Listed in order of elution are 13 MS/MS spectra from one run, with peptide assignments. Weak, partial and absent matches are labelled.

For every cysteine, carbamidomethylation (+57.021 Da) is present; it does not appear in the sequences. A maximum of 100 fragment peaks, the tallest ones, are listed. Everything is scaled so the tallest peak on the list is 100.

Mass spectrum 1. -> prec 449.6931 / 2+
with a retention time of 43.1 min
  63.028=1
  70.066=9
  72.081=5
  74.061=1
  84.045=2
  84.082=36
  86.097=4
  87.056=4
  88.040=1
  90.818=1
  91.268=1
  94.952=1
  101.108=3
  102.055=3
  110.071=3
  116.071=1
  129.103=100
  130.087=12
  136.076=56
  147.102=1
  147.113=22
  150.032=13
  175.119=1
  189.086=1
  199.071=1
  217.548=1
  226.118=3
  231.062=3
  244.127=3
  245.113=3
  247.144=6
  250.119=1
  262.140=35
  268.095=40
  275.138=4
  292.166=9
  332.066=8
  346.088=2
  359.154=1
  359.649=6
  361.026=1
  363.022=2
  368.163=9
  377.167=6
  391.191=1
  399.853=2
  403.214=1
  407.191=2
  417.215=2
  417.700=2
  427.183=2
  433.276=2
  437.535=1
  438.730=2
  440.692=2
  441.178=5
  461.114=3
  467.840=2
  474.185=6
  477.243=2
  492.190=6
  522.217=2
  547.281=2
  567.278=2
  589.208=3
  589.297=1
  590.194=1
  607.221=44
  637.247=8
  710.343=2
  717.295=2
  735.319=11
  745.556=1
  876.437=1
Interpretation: SEEYQDK
Probability: 0.65
Alternatives: none in contention
Fragment ions:
84.045 → immonium E-H2O
84.082 → immonium K-NH3
88.040 → immonium D
101.108 → immonium K
102.055 → immonium E
129.103 → y1-H2O
130.087 → y1-NH3
136.076 → immonium Y
147.113 → y1
189.086 → a2
199.071 → b2-H2O
244.127 → y2-H2O
245.113 → y2-NH3
262.140 → y2
440.692 → p-H2O^2
441.178 → p-NH3^2
637.247 → b5

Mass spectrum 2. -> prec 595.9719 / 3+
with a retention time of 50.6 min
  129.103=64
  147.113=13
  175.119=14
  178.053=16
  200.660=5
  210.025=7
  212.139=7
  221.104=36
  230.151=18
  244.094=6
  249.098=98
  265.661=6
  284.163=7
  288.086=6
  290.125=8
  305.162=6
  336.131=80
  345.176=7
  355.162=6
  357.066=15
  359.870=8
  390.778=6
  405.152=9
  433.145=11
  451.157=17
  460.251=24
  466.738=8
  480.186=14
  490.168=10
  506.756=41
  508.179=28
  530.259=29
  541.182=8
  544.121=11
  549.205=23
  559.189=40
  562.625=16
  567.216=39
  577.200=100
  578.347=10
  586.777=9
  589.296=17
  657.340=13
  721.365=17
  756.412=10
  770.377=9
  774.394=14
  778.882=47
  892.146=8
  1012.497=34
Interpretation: TKDQSTLPQEKPEER
Probability: 0.90
Alternatives: none in contention
Fragment ions:
175.119 → y1
212.139 → b2-H2O
230.151 → b2
345.176 → b3
355.162 → int PQE
506.756 → y8^2
530.259 → y4
657.340 → y11^2
721.365 → y12^2
770.377 → y6-NH3
774.394 → b7
778.882 → y13^2
1012.497 → y8

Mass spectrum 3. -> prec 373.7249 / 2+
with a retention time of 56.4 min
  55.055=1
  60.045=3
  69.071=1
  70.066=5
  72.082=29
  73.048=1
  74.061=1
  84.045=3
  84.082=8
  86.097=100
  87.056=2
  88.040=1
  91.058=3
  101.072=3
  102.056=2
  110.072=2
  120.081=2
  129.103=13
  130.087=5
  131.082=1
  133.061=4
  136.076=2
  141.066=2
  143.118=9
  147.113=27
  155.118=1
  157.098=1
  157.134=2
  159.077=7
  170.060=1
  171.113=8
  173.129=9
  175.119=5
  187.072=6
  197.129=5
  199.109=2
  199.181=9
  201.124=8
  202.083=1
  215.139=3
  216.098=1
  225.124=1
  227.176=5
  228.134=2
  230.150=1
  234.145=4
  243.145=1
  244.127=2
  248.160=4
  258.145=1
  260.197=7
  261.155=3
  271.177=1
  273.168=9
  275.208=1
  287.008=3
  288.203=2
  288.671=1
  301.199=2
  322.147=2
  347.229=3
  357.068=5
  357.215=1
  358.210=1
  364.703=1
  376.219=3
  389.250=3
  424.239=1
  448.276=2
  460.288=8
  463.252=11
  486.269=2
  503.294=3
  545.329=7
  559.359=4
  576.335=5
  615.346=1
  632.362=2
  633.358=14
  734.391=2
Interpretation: LGISGATK
Probability: 0.99
Alternatives: none in contention
Fragment ions:
60.045 → immonium S
74.061 → immonium T
84.082 → immonium K-NH3
86.097 → immonium L/I
129.103 → y1-H2O
130.087 → y1-NH3
143.118 → a2
147.113 → y1
171.113 → b2
173.129 → int IS-CO
201.124 → int IS
216.098 → int SGA
230.150 → y2-H2O
248.160 → y2
258.145 → int GIS
288.671 → y6^2
358.210 → y4-H2O
376.219 → y4
463.252 → y5
576.335 → y6
615.346 → y7-H2O
633.358 → y7

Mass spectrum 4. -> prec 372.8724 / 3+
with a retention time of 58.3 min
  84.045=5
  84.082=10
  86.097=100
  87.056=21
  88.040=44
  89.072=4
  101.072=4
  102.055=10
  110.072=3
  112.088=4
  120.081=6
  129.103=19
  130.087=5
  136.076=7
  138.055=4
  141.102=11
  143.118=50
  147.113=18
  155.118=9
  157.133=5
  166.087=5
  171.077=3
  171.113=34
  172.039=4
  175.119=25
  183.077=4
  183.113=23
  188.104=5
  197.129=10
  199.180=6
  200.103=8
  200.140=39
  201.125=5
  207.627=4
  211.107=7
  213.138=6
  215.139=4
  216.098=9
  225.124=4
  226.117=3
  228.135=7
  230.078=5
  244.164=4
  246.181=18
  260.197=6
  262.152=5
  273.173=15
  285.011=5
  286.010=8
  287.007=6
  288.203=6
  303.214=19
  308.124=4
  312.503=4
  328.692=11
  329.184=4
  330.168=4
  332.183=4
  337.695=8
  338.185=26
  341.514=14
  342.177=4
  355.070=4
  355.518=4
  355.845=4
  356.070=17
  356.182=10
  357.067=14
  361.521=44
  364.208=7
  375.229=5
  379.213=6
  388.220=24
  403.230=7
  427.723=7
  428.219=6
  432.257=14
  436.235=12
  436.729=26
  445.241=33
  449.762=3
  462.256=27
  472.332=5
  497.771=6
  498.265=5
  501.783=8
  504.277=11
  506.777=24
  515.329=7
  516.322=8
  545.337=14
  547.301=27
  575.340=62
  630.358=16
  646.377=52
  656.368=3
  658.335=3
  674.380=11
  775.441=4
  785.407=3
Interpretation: NLNTEIEKR
Probability: 0.99
Alternatives: none in contention
Fragment ions:
84.045 → immonium E-H2O
84.082 → immonium K-NH3
86.097 → immonium L/I
87.056 → a1
102.055 → immonium E
112.088 → immonium R-NH3
175.119 → y1
200.140 → a2
207.627 → y3-H2O^2
211.107 → b2-NH3
228.135 → b2
273.173 → y4^2
303.214 → y2
328.692 → y5-H2O^2
329.184 → y5-NH3^2
337.695 → y5^2
342.177 → b3
379.213 → y6-H2O^2
388.220 → y6^2
432.257 → y3
436.235 → y7-H2O^2
436.729 → y7-NH3^2
445.241 → y7^2
501.783 → y8^2
545.337 → y4
656.368 → y5-H2O
674.380 → y5

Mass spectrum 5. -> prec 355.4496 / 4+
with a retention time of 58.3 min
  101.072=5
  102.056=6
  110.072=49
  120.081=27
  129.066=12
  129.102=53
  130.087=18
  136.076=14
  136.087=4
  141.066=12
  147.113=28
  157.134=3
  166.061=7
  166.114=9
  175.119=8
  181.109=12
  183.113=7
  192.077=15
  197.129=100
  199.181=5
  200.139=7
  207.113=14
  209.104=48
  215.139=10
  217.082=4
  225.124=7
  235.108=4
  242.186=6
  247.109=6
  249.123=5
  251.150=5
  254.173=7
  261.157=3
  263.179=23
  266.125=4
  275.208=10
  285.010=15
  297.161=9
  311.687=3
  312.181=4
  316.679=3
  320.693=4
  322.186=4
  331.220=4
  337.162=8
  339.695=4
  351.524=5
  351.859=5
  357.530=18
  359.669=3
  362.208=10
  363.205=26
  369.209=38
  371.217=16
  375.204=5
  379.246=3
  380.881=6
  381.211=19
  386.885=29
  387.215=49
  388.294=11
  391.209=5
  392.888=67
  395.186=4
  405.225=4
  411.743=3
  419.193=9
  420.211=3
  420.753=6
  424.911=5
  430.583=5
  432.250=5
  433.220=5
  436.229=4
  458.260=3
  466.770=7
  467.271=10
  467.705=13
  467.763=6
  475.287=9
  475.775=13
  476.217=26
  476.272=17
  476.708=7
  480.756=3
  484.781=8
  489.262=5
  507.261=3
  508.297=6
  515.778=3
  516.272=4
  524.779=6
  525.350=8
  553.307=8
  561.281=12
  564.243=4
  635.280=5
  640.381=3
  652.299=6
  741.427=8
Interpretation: ELAHQVTDHLKK
Probability: 0.99
Alternatives: none in contention
Fragment ions:
101.072 → immonium Q
102.056 → a1
110.072 → immonium H
129.102 → y1-H2O
130.087 → y1-NH3
147.113 → y1
215.139 → a2
225.124 → b2-H2O
263.179 → y4^2
275.208 → y2
311.687 → y5-H2O^2
312.181 → y5-NH3^2
320.693 → y5^2
322.186 → int LAH
337.162 → int AHQ
362.208 → y6-H2O^2
369.209 → y9^3
371.217 → y6^2
379.246 → int HLK
388.294 → y3
392.888 → y10^3
411.743 → y7-H2O^2
420.753 → y7^2
430.583 → y11^3
433.220 → b4-H2O
436.229 → int AHQV
475.775 → y8-H2O^2
476.272 → y8-NH3^2
484.781 → y8^2
525.350 → y4
553.307 → y9^2
561.281 → b5-H2O
640.381 → y5
741.427 → y6

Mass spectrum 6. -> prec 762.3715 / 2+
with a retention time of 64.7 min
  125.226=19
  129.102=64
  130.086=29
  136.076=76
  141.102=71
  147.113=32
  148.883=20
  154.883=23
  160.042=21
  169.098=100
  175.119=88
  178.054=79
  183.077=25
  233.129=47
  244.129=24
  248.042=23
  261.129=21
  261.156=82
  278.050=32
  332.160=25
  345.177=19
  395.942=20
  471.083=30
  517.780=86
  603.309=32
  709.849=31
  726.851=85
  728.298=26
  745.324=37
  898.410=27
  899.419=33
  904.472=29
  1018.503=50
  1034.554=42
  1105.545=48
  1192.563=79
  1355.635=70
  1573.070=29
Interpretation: APYSSNSTLNEVNK
Probability: 0.99
Alternatives: none in contention
Fragment ions:
129.102 → y1-H2O
130.086 → y1-NH3
136.076 → immonium Y
141.102 → a2
147.113 → y1
169.098 → b2
244.129 → y2-NH3
261.156 → y2
332.160 → b3
603.309 → y5
726.851 → y13^2
904.472 → y8
1018.503 → y9
1105.545 → y10
1192.563 → y11
1355.635 → y12

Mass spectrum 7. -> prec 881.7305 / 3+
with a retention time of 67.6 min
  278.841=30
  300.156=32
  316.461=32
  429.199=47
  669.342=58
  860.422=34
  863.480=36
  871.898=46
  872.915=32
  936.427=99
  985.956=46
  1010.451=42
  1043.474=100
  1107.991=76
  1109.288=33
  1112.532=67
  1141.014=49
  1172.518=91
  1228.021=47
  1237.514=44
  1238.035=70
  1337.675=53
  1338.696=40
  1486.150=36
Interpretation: GIEEEDVEM(ox)EEPKPSENSQPTPR
Probability: 0.90
Alternatives: none in contention
Fragment ions:
300.156 → b3
429.199 → b4
669.342 → y12^2
871.898 → y15^2
936.427 → y16^2
985.956 → y17^2
1043.474 → y18^2
1107.991 → y19^2
1112.532 → y10
1172.518 → y20^2
1228.021 → y21-H2O^2
1337.675 → y12

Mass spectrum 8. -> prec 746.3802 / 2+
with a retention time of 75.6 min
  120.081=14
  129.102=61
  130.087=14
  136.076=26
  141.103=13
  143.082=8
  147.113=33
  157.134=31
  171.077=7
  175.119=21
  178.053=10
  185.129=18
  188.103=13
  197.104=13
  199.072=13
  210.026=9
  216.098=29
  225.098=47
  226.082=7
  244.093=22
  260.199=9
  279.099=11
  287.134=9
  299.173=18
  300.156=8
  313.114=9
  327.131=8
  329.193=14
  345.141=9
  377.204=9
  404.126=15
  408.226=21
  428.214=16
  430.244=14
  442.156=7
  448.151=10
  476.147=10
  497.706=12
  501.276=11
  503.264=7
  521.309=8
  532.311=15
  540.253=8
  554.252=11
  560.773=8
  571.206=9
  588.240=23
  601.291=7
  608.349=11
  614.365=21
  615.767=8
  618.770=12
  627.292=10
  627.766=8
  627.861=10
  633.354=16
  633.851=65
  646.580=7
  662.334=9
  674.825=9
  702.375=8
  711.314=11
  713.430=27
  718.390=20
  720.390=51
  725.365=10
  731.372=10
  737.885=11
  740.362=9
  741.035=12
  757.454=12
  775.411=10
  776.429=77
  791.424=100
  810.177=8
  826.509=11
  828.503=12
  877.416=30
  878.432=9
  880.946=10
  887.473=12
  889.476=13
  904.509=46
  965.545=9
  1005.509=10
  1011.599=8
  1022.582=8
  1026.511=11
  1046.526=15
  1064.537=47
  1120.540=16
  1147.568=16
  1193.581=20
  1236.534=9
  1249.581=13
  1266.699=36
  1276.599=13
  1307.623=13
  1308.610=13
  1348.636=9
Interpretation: ALNECIASTSNALK
Probability: 0.99
Alternatives: none in contention
Fragment ions:
129.102 → y1-H2O
130.087 → y1-NH3
147.113 → y1
157.134 → a2
185.129 → b2
260.199 → y2
299.173 → b3
404.126 → int NEC
428.214 → b4
532.311 → y5
588.240 → b5
633.354 → y6
702.375 → y7-H2O
720.390 → y7
791.424 → y8
887.473 → y9-NH3
904.509 → y9
1046.526 → y10-H2O
1064.537 → y10
1193.581 → y11
1307.623 → y12
Likely also present: YDNSGQIVIATPGR, charge 2, m/z 745.88; its peaks: y1 175.119, b2 279.099, y3 329.193, y4 430.244, y5 501.276, y6 614.365, y7 713.430, y8 826.509, y10 1011.599

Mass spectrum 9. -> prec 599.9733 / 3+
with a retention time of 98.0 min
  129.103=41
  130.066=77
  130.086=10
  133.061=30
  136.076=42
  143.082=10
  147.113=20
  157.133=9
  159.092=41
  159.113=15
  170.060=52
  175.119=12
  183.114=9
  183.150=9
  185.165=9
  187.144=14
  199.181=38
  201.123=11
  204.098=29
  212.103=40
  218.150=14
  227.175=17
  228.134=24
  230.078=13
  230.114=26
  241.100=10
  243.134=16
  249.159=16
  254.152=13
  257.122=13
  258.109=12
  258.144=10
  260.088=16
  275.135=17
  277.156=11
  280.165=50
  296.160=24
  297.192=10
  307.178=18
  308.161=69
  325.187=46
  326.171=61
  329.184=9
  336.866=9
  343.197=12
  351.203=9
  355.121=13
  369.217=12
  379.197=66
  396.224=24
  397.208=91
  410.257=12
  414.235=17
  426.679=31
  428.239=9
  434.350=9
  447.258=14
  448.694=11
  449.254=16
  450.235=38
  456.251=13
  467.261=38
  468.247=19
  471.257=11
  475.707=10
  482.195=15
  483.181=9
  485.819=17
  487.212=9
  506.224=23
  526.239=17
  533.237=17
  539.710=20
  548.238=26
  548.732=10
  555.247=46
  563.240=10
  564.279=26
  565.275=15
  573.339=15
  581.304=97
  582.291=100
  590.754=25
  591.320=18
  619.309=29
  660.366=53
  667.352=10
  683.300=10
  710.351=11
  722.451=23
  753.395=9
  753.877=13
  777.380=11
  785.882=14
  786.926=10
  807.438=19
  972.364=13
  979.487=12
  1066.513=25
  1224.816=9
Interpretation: LYDNILSGDFSNIQAK
Probability: 0.99
Alternatives: none in contention
Fragment ions:
129.103 → y1-H2O
130.086 → y1-NH3
136.076 → immonium Y
147.113 → y1
201.123 → y2-NH3
218.150 → y2
249.159 → a2
277.156 → b2
329.184 → y3-NH3
506.224 → b4
573.339 → y5
581.304 → y11-H2O^2
619.309 → b5
660.366 → y6
807.438 → y7
979.487 → y9
1066.513 → y10

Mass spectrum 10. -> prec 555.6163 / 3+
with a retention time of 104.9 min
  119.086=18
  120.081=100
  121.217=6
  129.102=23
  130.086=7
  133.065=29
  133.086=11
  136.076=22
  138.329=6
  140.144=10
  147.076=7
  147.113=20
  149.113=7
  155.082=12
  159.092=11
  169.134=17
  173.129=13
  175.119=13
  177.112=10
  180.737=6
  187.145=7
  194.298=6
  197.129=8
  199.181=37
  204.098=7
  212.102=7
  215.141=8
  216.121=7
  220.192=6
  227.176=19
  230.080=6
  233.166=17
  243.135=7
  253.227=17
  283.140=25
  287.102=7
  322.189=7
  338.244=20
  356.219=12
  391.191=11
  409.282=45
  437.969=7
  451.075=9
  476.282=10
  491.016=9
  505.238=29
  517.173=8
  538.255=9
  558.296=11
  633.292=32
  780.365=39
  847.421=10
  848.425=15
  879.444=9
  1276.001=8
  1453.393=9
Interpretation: LIEMALDVFQNSER
Probability: 0.99
Alternatives: none in contention
Fragment ions:
120.081 → immonium F
175.119 → y1
199.181 → a2
227.176 → b2
356.219 → b3
391.191 → y3
505.238 → y4
558.296 → b5
633.292 → y5
780.365 → y6

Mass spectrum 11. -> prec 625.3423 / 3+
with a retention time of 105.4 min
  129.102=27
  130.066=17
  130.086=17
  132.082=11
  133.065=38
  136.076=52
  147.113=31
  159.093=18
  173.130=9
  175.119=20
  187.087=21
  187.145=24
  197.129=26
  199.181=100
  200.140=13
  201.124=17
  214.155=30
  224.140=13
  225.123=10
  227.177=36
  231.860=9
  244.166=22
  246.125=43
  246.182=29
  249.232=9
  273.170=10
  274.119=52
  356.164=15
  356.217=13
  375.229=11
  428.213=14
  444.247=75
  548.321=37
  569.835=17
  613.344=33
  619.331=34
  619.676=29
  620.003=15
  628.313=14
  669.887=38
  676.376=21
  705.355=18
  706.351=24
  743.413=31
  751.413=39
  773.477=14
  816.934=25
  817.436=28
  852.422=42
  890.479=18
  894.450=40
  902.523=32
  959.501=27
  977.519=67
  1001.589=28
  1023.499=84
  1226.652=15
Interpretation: QLMYLSHVEATILEVK
Probability: 0.99
Alternatives: none in contention
Fragment ions:
129.102 → y1-H2O
130.086 → y1-NH3
136.076 → immonium Y
147.113 → y1
214.155 → a2
224.140 → b2-H2O
225.123 → b2-NH3
246.182 → y2
356.164 → b3-NH3
356.217 → int ILE
375.229 → y3
428.213 → b7-H2O^2
569.835 → y10^2
613.344 → y11^2
619.331 → p-H2O^3
619.676 → p-NH3^3
628.313 → b11-H2O^2
669.887 → y12^2
751.413 → y13^2
773.477 → y7
816.934 → y14^2
817.436 → y14^2 13C
902.523 → y8
1001.589 → y9

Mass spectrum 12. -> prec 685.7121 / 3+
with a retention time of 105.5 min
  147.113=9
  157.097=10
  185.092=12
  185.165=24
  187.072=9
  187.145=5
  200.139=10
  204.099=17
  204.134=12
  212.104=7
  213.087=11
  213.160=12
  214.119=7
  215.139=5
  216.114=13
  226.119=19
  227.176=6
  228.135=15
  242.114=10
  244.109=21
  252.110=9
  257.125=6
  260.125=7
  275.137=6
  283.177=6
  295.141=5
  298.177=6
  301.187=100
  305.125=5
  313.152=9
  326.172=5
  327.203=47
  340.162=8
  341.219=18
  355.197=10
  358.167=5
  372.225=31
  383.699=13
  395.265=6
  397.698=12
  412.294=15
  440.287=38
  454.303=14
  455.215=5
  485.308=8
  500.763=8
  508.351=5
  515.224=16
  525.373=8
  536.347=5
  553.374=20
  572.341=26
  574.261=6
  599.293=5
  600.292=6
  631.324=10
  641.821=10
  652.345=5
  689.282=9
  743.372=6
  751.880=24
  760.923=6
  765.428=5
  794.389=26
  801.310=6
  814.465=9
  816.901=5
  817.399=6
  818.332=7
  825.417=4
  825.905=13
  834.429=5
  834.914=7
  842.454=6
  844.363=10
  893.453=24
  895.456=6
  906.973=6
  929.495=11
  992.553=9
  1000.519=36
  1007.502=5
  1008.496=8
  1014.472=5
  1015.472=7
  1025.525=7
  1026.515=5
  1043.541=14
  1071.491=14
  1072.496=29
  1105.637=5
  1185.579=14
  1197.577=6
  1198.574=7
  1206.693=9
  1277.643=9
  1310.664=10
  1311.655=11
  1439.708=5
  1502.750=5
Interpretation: LVNLLPQSFNDELSLAPGK
Probability: 0.99
Alternatives: none in contention
Fragment ions:
147.113 → y1
185.165 → a2
204.134 → y2
213.160 → b2
226.119 → int APG
283.177 → y3-H2O
295.141 → int PQS-H2O
301.187 → y3
313.152 → int PQS
327.203 → b3
341.219 → int NLL
355.197 → y4-NH3
372.225 → y4
412.294 → a4
440.287 → b4
485.308 → y5
525.373 → a5
536.347 → b5-NH3
553.374 → b5
572.341 → y6
574.261 → int PQSFN
743.372 → y14-NH3^2
751.880 → y14^2
814.465 → y8
929.495 → y9
1025.525 → y10-H2O
1026.515 → y10-NH3
1043.541 → y10
1277.643 → y12
1502.750 → y14

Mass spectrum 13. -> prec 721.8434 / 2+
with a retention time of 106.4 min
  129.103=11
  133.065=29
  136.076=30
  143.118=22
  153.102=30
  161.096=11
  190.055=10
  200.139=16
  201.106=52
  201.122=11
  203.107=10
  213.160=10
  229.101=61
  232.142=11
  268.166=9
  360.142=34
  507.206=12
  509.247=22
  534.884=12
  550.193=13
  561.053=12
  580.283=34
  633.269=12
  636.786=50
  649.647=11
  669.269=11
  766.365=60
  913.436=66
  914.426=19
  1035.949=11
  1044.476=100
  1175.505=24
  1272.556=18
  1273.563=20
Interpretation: GIPMMFWANYGR
Probability: 0.99
Alternatives: none in contention
Fragment ions:
136.076 → immonium Y
143.118 → a2
153.102 → b2-H2O
201.106 → int PM-CO
229.101 → int PM
232.142 → y2
268.166 → b3
360.142 → int PMM
507.206 → int PMMF
509.247 → y4
580.283 → y5
636.786 → y10^2
766.365 → y6
913.436 → y7
1044.476 → y8
1175.505 → y9
1272.556 → y10
1273.563 → y10 13C

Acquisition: The sample was obtained from Saccharomyces cerevisiae. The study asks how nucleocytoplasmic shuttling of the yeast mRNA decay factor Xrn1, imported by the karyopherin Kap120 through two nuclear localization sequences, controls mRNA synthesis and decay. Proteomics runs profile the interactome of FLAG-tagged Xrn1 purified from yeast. Sample details: treatment: anti-FLAG pull-down (bait Xrn1-FLAG); extract: SDS-PAGE in-gel tryptic digest. Enzyme used for proteolysis: trypsin. Which instrument and fragmentation? Q Exactive and HCD.